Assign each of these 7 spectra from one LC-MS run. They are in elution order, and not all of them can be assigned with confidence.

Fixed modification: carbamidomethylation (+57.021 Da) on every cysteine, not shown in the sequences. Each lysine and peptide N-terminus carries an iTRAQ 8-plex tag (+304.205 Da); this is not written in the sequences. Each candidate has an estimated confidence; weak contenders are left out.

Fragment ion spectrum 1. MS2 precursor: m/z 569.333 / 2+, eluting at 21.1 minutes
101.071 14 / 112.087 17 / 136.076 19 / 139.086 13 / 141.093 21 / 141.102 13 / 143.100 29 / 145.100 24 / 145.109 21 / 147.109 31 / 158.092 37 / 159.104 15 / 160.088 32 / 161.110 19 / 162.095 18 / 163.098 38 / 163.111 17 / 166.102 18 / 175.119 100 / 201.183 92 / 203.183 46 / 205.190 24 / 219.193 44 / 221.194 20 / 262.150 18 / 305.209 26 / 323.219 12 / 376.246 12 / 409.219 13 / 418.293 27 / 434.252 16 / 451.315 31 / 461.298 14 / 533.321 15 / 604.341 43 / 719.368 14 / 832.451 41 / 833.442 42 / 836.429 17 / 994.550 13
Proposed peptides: {"IDSLGTAR isolated at M+1": 0.45}
Annotation: 175.119 y1, 604.341 y6, 719.368 y7, 418.293 b1, 533.321 b2, 158.092 y1-NH3, 112.087 imm R-NH3

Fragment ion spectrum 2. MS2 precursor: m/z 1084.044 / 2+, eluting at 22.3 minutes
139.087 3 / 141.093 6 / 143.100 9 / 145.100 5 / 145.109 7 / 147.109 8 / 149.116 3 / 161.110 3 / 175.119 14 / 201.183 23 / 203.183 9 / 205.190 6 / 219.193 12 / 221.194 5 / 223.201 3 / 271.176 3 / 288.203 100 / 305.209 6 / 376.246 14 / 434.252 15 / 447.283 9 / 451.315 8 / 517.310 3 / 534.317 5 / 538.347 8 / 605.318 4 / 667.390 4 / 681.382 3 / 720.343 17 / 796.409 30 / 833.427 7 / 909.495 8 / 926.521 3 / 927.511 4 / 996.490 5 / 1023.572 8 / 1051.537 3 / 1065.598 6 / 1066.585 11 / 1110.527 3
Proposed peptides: {"EGNDLYNEM[Oxidation]IESK isolated at M+1": 0.99}
Annotation: 451.315 y1, 538.347 y2, 667.390 y3, 927.511 y5, 434.252 b1, 605.318 b3, 720.343 b4, 833.427 b5, 996.490 b6, 1110.527 b7, 909.495 y5-H2O, 1051.537 precursor-CH4SO^2, 305.209 cleaved tag

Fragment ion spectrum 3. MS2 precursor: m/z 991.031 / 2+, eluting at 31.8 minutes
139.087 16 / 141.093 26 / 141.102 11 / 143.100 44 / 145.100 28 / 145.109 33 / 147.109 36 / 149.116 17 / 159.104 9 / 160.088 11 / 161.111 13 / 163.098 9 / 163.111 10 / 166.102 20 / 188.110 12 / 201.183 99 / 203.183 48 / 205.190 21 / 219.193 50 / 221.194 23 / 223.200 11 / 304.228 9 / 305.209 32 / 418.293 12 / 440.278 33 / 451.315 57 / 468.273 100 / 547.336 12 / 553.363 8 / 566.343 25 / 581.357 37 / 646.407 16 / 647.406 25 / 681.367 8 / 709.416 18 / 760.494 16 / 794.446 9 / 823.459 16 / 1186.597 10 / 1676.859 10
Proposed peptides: {"YIQNFTDIDDK isolated at M+1": 0.99}
Annotation: 451.315 y1, 566.343 y2, 681.367 y3, 794.446 y4, 468.273 b1, 581.357 b2, 709.416 b3, 823.459 b4, 1186.597 b7, 440.278 a1, 553.363 a2, 305.209 cleaved tag

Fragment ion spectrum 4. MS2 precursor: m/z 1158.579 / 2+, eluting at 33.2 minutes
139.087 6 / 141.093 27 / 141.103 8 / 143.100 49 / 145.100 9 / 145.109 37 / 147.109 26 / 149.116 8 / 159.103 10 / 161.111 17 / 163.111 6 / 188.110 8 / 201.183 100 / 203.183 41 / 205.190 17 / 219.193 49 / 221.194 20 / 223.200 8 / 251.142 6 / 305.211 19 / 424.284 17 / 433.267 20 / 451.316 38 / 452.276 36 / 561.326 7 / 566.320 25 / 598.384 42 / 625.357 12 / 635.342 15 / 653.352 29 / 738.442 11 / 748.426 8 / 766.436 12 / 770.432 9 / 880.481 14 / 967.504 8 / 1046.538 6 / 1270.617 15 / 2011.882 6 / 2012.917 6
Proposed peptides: {"FNSINSSTDFEGDFK": 0.99}
Annotation: 451.316 y1, 598.384 y2, 770.432 y4, 1046.538 y6, 452.276 b1, 566.320 b2, 653.352 b3, 766.436 b4, 880.481 b5, 967.504 b6, 1270.617 b9, 635.342 b3-H2O, 748.426 b4-H2O, 424.284 a1, 625.357 a3, 738.442 a4, 305.211 cleaved tag

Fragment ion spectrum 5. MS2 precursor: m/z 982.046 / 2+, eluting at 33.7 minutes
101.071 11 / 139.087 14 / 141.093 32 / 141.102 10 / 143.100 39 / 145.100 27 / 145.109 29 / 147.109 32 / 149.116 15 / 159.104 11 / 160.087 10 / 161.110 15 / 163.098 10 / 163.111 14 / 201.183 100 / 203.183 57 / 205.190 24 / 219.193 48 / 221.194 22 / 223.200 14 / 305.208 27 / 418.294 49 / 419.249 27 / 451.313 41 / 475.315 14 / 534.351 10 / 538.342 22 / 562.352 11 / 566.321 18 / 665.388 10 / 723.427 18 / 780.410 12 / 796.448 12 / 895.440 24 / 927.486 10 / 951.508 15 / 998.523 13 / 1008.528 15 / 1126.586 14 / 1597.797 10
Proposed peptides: {"LGSFSMAQLGQSK isolated at M+1": 0.99}
Annotation: 451.313 y1, 538.342 y2, 723.427 y4, 418.294 b1, 475.315 b2, 562.352 b3, 796.448 b5, 927.486 b6, 998.523 b7, 1126.586 b8, 534.351 a3, 101.071 imm Q

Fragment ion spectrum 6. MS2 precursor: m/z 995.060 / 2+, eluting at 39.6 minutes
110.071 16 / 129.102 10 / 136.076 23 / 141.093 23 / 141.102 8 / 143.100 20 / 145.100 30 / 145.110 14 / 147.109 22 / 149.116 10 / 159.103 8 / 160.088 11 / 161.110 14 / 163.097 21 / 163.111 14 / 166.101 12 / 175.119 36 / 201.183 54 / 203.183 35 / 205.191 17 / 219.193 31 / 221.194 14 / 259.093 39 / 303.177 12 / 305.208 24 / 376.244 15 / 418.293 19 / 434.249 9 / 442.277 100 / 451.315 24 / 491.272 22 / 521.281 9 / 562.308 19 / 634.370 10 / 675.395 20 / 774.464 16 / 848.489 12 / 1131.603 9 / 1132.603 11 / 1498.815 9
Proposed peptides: {"ADAIVLPGVGSFDPAVR isolated at M+1": 0.85}
Annotation: 175.119 y1, 442.277 y4, 376.244 b1, 491.272 b2, 562.308 b3, 675.395 b4, 774.464 b5

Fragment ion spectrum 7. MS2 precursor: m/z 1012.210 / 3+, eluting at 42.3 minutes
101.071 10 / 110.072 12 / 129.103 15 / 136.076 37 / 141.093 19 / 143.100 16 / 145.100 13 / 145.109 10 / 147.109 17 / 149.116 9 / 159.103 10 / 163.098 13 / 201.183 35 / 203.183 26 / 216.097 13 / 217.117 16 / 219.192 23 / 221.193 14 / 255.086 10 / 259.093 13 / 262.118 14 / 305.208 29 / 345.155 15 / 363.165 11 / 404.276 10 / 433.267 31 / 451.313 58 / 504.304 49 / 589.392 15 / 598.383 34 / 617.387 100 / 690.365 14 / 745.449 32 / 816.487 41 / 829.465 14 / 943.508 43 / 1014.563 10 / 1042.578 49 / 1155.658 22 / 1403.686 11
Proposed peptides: {"QALPDGGVIFNTLN[Deamidated]GDSNVAFFK isolated at M+1": 0.75, "QALPDGGVIFNTLNGDSN[Deamidated]VAFFK isolated at M+1": 0.05}
Annotation under the best match: 451.313 y1, 598.383 y2, 745.449 y3, 816.487 y4, 433.267 b1, 504.304 b2, 617.387 b3, 829.465 b5, 943.508 b7, 1042.578 b8, 1155.658 b9, 589.392 a3, 216.097 internal NT, 262.118 internal FN, 345.155 internal FNT-H2O, 363.165 internal FNT, 101.071 imm Q, 305.208 cleaved tag

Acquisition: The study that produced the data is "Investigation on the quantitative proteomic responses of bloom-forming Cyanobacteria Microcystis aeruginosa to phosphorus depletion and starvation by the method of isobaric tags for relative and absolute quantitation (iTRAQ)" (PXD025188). Derived from Microcystis aeruginosa. The study asks how phosphorus limitation changes the proteome of the bloom-forming cyanobacterium Microcystis aeruginosa FACHB-905 and its microcystin production. Cultures were grown for 7 days at 5.4, 0.054 or 0 mg/L phosphorus, and biological replicates were combined in one 8-plex iTRAQ experiment. The runs are the 15 SCX fractions of that single labelled mixture. Recorded for this sample: strain: FACHB-905; material: cells; medium: BG-11 with varied phosphorus; time: 7 days; mixed conditions: phosphorus 5.4 mg/L (2 replicates), 0.054 mg/L (3 replicates), 0 mg/L (3 replicates); fraction: SCX fraction 6. The digesting enzyme was trypsin. Recorded with HCD fragmentation (instrument: Q Exactive HF).